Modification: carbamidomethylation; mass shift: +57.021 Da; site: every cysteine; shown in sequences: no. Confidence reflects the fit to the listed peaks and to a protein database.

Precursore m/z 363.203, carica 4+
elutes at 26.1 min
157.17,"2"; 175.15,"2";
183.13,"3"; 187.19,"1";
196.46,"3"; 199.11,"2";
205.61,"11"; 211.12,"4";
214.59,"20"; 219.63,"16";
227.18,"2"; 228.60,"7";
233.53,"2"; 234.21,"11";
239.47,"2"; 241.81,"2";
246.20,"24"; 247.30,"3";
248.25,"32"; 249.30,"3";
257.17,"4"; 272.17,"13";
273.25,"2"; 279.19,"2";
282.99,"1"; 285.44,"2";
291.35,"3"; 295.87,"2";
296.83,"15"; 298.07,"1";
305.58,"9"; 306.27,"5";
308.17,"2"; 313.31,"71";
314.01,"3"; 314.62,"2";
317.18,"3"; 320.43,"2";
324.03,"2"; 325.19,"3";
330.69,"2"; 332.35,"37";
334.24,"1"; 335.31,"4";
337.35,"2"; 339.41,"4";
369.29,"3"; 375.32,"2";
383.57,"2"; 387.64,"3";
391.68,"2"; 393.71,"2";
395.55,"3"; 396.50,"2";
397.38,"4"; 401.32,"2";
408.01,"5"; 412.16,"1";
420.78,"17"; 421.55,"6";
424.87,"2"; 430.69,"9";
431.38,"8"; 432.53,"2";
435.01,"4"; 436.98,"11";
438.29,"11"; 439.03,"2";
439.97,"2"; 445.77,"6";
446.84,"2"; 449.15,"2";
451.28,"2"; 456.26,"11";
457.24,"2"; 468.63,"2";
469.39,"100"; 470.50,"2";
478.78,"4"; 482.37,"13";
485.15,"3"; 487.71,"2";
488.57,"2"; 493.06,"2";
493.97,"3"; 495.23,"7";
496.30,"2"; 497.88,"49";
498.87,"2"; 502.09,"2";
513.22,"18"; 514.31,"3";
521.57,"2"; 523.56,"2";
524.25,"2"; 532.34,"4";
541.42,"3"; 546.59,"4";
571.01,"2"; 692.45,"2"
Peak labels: 469.39: y8(2+), 313.31: y8(3+), 497.88: y9(2+), 332.35: y9(3+), 246.20: y2, 513.22: b5, 420.78: y7(2+), 296.83: b6-H2O(2+), 272.17: b2, 456.26: b4, 438.29: b4-H2O, 305.58: b6(2+), 369.29: b3, 514.31: b5+i, 175.15: y1, 457.24: b4+i
Assignment: RDPSGPLPLRDAR (0.99)
Elemental formula: C61H104N22O19; Matched intensity: 54%; Bonds covered: 7 of 12; Protein: alpha-mannosidase (MAN2C1, A0A8D1EYP5); Position in protein: 1035-1047; Taxon: Sus scrofa; Observed mass: 1448.783 Da

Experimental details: Source organism: Sus scrofa domesticus. SDS protein extraction, SDS-PAGE (4-20%) cut into 20 bands, in-gel digestion, C18 zip-tip cleanup; nanoLC (PepMap C18 50 cm, 90 min gradient) on LTQ Orbitrap Velos, positive DDA top-20 CID. The sample: strain: Pietrain; material: ejaculated spermatozoa; health: mature fertile; fraction: gel band 3; extract: SDS extraction, SDS-PAGE in-gel tryptic digest. Proteolysis: trypsin. Run on LTQ Orbitrap Velos, fragmented with CID. The fragment scans are low resolution (about ±0.5 m/z).